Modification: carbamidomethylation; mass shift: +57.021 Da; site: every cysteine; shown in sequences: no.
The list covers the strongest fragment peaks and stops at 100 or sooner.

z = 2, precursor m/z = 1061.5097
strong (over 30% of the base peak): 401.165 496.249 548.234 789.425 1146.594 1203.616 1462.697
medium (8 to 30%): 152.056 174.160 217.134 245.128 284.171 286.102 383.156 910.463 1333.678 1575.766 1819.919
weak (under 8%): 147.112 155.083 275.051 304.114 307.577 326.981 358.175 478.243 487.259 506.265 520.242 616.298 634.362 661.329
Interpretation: [+27.9949]-TSSPFIEEGPPYPPVPDHK (prob. 0.85)
Modified residues: formylation on the N-terminus; Molecular formula: C98H140N22O31; Precursor mass error: -0.3 ppm; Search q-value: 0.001; Protein match: Serine/threonine-protein phosphatase Pgam5, mitochondrial (pgam-5, Q09422); Position in protein: 165-183; Neutral mass: 2121.005 Da
Annotated peaks: 147.112: y1 +K, 284.171: y2 +H, 496.249: y4 +PD, 789.425: y7 +PPV, 1146.594: y10 +PPY, 1203.616: y11 +G, 304.114: b3 +[+27.9949]-TSS, 401.165: b4 +P, 548.234: b5 +F, 478.243: y4-H2O, 286.102: b3-H2O, 383.156: b4-H2O, 520.242: a5, 155.083: int GP, 217.134: int PF-CO, 245.128: int PF, 358.175: int PPY, 616.298: int PFIEE

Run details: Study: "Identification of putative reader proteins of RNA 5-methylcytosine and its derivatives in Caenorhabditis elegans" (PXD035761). organism=Caenorhabditis elegans. Conditions of this sample: material: whole worm lysate, RNA bait pulldown; time: gravid adult; medium: NGM plates with E. coli HB101. The digestion used trypsin. The mass spectrometer used for acquisition was Q Exactive. Where isotope peaks gave a fragment's charge, it was converted to its singly charged m/z.